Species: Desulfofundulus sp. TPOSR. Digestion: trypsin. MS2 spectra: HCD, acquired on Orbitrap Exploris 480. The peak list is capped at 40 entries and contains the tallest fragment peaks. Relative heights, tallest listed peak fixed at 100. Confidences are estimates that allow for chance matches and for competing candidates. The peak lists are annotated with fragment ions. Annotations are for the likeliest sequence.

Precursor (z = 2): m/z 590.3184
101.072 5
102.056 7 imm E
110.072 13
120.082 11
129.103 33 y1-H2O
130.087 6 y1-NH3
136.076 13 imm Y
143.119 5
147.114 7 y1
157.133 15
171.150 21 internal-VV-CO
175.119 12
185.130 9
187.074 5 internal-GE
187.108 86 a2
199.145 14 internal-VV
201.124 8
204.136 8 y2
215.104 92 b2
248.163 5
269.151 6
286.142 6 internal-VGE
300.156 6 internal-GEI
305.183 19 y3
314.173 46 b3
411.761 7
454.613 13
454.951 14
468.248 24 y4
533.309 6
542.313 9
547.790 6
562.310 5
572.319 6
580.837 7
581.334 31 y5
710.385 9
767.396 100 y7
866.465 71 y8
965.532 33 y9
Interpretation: DVVVGEIYTGK - 0.99
Modified residues: none
Formula: C53H86N12O18
Intensity explained: 79%
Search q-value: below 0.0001
Protein match: Polyribonucleotide nucleotidyltransferase (pnp, A0A1M6B5I4)
Residues the ladder does not order: D1-V2, G5-E6